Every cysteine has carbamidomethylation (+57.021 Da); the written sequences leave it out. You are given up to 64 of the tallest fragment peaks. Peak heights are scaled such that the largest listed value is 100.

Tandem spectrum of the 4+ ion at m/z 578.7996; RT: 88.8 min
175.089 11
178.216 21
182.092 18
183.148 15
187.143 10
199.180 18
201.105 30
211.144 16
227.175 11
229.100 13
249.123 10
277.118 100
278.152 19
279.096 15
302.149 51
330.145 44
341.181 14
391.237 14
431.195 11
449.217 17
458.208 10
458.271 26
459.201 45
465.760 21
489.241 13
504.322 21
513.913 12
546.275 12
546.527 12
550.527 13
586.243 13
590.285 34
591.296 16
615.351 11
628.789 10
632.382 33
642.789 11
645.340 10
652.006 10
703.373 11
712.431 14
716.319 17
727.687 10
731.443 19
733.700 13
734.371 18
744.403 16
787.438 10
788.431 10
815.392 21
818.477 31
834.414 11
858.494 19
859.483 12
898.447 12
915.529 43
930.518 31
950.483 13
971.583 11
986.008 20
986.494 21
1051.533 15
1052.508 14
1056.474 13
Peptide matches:
* LPMASSMEHGKDLPSVQLLMK | 99%
Formula: C100H170N26O30S3; Theoretical neutral mass: 2311.1738 Da; Share of listed intensity explained: 28%; Cleavages seen: 12 of 20; Taxon: Homo sapiens
What each peak is: 278.152 [y(2)], 391.237 [y(3)], 504.322 [y(4)], 632.382 [y(5)], 731.443 [y(6)], 818.477 [y(7)], 915.529 [y(8)], 458.271 [y(8)^2+], 950.483 [y(17)^2+], 986.008 [y(18)^2+], 1051.533 [y(19)^2+], 733.700 [y(20)^3+], 550.527 [y(20)^4+], 211.144 [b(2)], 642.789 [b(12)^2+], 615.351 [y(5)-NH3], 898.447 [y(16)-NH3^2+], 183.148 [a(2)]

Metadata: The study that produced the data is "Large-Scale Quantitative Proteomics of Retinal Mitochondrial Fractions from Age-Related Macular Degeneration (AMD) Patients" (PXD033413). In terms of species, the sample is from Homo sapiens. Sample details: material: retinal pigment epithelium, organelle-enriched fraction; clinical group: early AMD (Minnesota Grading System stage 2). Protease used: trypsin. Instrument for these spectra: Orbitrap Fusion Lumos.